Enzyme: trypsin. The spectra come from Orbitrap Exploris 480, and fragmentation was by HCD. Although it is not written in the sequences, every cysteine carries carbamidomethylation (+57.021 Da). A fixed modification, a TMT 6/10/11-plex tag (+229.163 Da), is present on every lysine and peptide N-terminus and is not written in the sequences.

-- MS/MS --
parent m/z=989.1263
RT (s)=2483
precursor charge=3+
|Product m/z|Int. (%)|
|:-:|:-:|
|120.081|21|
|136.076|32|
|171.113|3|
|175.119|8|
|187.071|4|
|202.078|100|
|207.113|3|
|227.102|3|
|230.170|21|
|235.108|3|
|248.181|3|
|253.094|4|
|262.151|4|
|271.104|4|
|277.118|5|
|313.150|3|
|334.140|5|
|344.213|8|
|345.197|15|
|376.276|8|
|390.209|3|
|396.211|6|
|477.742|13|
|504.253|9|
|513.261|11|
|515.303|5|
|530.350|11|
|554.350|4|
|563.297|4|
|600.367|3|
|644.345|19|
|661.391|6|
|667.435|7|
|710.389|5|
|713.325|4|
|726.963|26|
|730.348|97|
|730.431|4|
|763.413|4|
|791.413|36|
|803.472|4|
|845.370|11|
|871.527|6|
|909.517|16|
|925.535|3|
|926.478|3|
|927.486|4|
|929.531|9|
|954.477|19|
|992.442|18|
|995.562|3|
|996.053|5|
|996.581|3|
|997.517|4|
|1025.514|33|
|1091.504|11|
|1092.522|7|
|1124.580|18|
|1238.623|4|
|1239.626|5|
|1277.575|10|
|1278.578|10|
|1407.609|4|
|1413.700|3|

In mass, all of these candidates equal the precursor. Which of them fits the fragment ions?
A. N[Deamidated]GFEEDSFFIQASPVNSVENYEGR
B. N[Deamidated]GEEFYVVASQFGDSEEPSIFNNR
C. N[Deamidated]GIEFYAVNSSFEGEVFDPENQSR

N[Deamidated]GIEFYAVNSSFEGEVFDPENQSR, listed as C. Per candidate, the matched b and y ions number 2 for A, 3 for B and 17 for C.

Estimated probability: 95%
Ion assignments:
| m/z | ion |
|---|---|
| 120.081 | F immonium |
| 136.076 | Y immonium |
| 171.113 | internal-GI |
| 175.119 | y1 |
| 187.071 | internal-EG |
| 207.113 | internal-YA-CO |
| 227.102 | internal-PE |
| 230.170 | tag ion |
| 235.108 | internal-YA |
| 262.151 | y2 |
| 277.118 | internal-EF |
| 334.140 | internal-FEG |
| 345.197 | b1 |
| 390.209 | y3 |
| 504.253 | y4 |
| 515.303 | b3 |
| 644.345 | b4 |
| 713.325 | y6-NH3 |
| 730.348 | y6 |
| 791.413 | b5 |
| 845.370 | y7 |
| 926.478 | a6 |
| 927.486 | a6 isotope |
| 954.477 | b6 |
| 992.442 | y8 |
| 997.517 | a7 |
| 1025.514 | b7 |
| 1091.504 | y9 |
| 1124.580 | b8 |
| 1238.623 | b9 |
| 1239.626 | b9 isotope |
| 1277.575 | y11 |
| 1278.578 | y11 isotope |